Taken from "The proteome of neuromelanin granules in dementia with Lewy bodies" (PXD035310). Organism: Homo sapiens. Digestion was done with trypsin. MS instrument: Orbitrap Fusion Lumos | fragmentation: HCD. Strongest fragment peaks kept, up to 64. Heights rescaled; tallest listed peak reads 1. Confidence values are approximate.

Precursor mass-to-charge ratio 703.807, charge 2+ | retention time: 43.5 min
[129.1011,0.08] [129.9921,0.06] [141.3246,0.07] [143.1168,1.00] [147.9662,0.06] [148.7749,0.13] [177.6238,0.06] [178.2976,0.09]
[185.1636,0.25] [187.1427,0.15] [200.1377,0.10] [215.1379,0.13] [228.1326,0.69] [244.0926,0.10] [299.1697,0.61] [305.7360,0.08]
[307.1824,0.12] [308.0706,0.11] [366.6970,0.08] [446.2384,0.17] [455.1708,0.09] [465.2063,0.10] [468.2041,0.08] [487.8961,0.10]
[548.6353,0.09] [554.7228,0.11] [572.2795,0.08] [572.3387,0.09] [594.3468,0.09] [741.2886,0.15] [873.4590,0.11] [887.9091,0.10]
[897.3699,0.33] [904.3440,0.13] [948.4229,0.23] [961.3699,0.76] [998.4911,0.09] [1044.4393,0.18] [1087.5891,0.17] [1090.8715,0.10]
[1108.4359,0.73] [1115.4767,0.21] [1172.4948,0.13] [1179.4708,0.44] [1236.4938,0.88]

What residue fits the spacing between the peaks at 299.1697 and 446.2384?
The spacing comes out at 147.0687. That corresponds to phenylalanine (F), residue mass 147.0684.

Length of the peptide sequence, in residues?
Residue count: 12.

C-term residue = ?
Lysine, K.

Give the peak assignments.
129.1011 is y1-18 | 143.1168 is a1 | 200.1377 is a2 | 228.1326 is b2 | 299.1697 is b3 | 446.2384 is b4 | 465.2063 is y4 | 554.7228 is y9^2 | 741.2886 is y6 | 897.3699 is y8-64 | 904.3440 is y7 | 961.3699 is y8 | 1044.4393 is y9-64 | 1108.4359 is y9 | 1115.4767 is y10-64 | 1172.4948 is y11-64 | 1179.4708 is y10 | 1236.4938 is y11

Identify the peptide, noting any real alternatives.
(+57.02)-IGAFGYM(+15.99)EC(+57.02)SAK - fairly high

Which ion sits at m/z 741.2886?
The m/z 741.2886 peak is y6, meaning the last 6 residues (MECSAK), charge 1+.